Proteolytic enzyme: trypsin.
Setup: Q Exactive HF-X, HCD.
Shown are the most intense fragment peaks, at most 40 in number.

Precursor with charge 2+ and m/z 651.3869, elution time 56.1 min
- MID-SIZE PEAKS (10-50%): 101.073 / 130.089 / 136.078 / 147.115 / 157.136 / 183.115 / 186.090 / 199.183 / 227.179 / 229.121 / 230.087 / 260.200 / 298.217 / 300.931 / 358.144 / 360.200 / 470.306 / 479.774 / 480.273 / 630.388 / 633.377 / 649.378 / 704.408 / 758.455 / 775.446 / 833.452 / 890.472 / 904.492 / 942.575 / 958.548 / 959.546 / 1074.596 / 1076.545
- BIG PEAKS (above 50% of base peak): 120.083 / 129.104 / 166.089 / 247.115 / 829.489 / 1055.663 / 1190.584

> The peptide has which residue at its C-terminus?
Lysine, written K.

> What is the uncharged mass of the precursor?
1300.759 Da, calculated as (m/z − 1.00728) × 2.

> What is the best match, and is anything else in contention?
VM(+15.99)LLAQLEQIK
Probability: 0.99
Lower-ranked matches: -

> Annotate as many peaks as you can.
147.115 y1, 260.200 y2, 630.388 y5, 758.455 y6, 829.489 y7, 942.575 y8, 1055.663 y9, 247.115 b2, 360.200 b3, 129.104 y1-H2O, 130.089 y1-NH3, 183.115 b2-CH4SO, 298.217 int LLA, 101.073 immonium Q

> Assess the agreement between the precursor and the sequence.
The calculated value is m/z 651.3785, and the resulting error is +12.9 ppm.

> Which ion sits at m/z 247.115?
m/z 247.115 = b2; the first 2 residues (VM), charge 1+.

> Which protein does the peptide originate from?
YhaN AAA domain-containing protein (CNY62_03330, A0A1D2LVH4, Brochothrix thermosphacta), residues 695 to 705 (not unique: other genes encoding it, 1).

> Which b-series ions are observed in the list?
b2 and b3.